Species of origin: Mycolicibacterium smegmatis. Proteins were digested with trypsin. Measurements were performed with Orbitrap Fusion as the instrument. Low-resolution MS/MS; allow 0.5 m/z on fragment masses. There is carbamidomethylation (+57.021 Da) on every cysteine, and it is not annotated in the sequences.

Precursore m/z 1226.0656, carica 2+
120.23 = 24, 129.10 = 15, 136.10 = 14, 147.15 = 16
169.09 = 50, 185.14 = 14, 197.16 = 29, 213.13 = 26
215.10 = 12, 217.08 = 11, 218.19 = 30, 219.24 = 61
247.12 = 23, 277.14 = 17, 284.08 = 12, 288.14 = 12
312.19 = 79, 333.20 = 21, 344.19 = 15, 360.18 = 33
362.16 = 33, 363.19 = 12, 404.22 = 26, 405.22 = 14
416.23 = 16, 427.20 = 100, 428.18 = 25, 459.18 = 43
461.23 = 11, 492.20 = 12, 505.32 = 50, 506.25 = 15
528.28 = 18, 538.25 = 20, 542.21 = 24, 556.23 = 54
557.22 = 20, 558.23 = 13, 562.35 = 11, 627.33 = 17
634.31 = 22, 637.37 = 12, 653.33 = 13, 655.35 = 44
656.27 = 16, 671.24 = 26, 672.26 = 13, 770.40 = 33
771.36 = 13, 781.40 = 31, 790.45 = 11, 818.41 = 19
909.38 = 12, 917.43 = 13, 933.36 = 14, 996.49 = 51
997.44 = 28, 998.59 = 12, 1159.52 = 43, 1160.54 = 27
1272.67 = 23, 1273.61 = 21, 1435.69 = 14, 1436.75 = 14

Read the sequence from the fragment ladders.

Since the precursor at m/z 1226.0656 has charge 2+, its neutral mass is 2450.117 Da.

The y-ion series, read from the C-terminus, with a start of 19.018 (water plus a proton):
y1 147.15: +128.13 = K/Q
y2 218.19: +71.04 = A
y3 333.20: +115.01 = D
y4 404.22: +71.02 = A
y5 505.32: +101.10 = T
y6 634.31: +128.99 = E
y7 781.40: +147.09 = F
y8 909.38: +127.98 = K/Q
y9 996.49: +87.11 = S
y10 1159.52: +163.03 = Y
y11 1272.67: +113.15 = L/I
y12 1435.69: +163.02 = Y
What is left from the last y ion to MH+: 1015.43 = a gap that this step does not resolve

Start at 1.007 (a proton) and follow the b series from the N-terminus:
b2 247.12: +246.11 = a gap consistent with D + M, or F + V, or M(+15.99) + V
b3 362.16: +115.04 = D
b4 459.18: +97.02 = P
b 917.43: +458.25 = a gap that this step does not resolve

Across the two ladders, b 917.43 to the complement of y 1435.69: 99.01 = V

Putting the steps together: (246.11 Da)DP(458.25 Da)VYLYS(K/Q)FETADA(K/Q). This is not a full sequence. L stands for leucine or isoleucine, which have the same mass.

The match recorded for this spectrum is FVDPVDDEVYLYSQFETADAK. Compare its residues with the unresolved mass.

246.11 Da is FV, whose residues add up to 246.137.
458.25 Da is VDDE, whose residues add up to 458.165.
Its calculated mass is 2450.117 Da, and the precursor gives 2450.117.

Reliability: secure, 99%
Explained peaks: a(2) 219.24; y(9) 996.49; y(5) 505.32; b(6)-H2O 655.35; b(4) 459.18; y(10) 1159.52; b(7)-H2O 770.40; b(3) 362.16; y(7) 781.40; y(2) 218.19; y(9) isotope 997.44; y(10) isotope 1160.54; y(4) 404.22; y(11) 1272.67; b(2) 247.12; y(6) 634.31; y(11) isotope 1273.61; y(3) 333.20; b(6)-H2O isotope 656.27; y(1) 147.15; y(1)-H2O 129.10; b(3)-H2O 344.19; y(5) isotope 506.25; y(12) 1435.69; y(12) isotope 1436.75; immonium Y 136.10; b(8) 917.43; b(7)-H2O isotope 771.36; y(8) 909.38; b(3) isotope 363.19